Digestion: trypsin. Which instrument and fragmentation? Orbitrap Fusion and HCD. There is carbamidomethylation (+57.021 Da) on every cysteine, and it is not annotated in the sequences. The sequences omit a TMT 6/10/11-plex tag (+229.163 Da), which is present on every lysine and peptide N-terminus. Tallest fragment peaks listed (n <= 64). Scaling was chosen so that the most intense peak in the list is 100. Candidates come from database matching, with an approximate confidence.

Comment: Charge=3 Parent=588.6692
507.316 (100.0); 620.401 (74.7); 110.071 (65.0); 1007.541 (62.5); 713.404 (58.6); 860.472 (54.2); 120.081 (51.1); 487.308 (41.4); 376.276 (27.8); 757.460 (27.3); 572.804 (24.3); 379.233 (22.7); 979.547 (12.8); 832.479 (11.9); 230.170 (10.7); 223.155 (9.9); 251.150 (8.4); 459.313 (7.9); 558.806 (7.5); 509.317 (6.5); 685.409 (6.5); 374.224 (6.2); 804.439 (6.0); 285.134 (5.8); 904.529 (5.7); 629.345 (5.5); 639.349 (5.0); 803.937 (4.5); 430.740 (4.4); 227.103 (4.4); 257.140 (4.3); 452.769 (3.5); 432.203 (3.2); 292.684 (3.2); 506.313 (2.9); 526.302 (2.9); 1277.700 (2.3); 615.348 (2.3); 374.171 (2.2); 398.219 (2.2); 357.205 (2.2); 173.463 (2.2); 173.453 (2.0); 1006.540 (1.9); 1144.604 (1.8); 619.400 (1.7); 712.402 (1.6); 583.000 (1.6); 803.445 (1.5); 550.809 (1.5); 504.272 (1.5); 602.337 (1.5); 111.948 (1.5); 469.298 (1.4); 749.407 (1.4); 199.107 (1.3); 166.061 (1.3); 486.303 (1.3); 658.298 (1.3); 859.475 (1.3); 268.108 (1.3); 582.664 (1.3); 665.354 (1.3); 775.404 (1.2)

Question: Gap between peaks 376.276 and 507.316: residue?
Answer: That is a gap of 131.040, so it matches methionine (M) (residue mass 131.040).

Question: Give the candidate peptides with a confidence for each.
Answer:
* GSIPEFFHIMK, 0.99

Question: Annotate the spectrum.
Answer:
- 110.071: imm H
- 120.081: imm F
- 199.107: PE-CO internal
- 223.155: HI-CO internal
- 227.103: PE internal
- 230.170: intact tag
- 251.150: HI internal
- 257.140: FH-CO internal
- 285.134: FH internal
- 374.171: PEF internal
- 374.224: b2
- 376.276: y1
- 379.233: y4^2+
- 398.219: FHI internal
- 432.203: FFH internal
- 452.769: y5^2+
- 459.313: a3
- 469.298: b3-H2O
- 487.308: b3
- 507.316: y2
- 526.302: y6^2+
- 572.804: b8^2+
- 582.664: prec-H2O^3+
- 583.000: prec-H2O^3+ isotope
- 620.401: y3
- 629.345: b9^2+
- 639.349: y8^2+
- 658.298: PEFFH internal
- 685.409: a5
- 713.404: b5
- 757.460: y4
- 832.479: a6
- 860.472: b6
- 904.529: y5
- 979.547: a7
- 1007.541: b7
- 1144.604: b8
- 1277.700: y8

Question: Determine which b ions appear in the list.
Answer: b2, b3, b5, b6, b7, b8 and b9.

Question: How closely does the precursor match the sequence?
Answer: The error is +0.7 ppm, given a calculated m/z of 588.6688.

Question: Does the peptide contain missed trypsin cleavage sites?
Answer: No, none.

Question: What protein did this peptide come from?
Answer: L-aminoadipate-semialdehyde dehydrogenase-phosphopantetheinyl transferase (AASDHPPT, Q9NRN7), residues 139 to 149.